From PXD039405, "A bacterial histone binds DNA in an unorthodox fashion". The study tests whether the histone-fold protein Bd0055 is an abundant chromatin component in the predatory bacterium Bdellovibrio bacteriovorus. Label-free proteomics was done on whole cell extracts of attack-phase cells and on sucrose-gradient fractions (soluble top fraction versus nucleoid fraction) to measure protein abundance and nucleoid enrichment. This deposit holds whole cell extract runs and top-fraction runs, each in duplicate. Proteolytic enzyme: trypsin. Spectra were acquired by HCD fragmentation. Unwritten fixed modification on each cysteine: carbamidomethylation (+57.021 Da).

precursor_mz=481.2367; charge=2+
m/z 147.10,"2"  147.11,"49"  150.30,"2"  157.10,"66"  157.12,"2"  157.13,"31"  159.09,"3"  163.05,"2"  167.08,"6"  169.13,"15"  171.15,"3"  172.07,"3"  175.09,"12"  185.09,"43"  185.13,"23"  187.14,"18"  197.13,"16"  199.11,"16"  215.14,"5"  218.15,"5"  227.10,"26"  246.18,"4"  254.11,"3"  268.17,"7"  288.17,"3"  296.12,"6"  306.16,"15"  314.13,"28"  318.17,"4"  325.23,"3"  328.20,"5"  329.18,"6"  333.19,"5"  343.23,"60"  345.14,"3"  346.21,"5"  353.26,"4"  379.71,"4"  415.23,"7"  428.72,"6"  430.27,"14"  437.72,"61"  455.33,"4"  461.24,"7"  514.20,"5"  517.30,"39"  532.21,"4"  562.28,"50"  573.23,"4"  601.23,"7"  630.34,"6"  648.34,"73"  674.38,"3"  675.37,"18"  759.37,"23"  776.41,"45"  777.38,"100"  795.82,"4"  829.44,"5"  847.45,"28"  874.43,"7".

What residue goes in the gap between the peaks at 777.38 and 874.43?
The difference is 97.05, which corresponds to proline (P), residue mass 97.05.

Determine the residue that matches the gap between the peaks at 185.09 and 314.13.
Gap: 129.04 | Match: glutamate (E) | Residue mass: 129.04

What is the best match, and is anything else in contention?
SPEMSSPVK
Posterior probability: 99%

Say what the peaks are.
- y1, 147.11
- y2, 246.18
- y3, 343.23
- y4, 430.27
- y5, 517.30
- y6, 648.34
- y7, 777.38
- y8, 874.43
- y8^2+, 437.72
- b2, 185.09
- b3, 314.13
- b5, 532.21
- y3-H2O, 325.23
- y7-H2O, 759.37
- y8-H2O^2+, 428.72
- b2-H2O, 167.08
- b3-H2O, 296.12
- b5-H2O, 514.20
- b6-H2O, 601.23
- a2, 157.10
- internal PV-CO, 169.13
- internal PV, 197.13
- internal PE-CO, 199.11
- internal PE, 227.10
Probable second peptide in the scan: IATITDQAK, charge 2, m/z 480.77; its peaks: b2 185.13, y2 218.15, y3 346.21, y4 461.24, y5 562.28, y6 675.37, y7 776.41, y8 847.45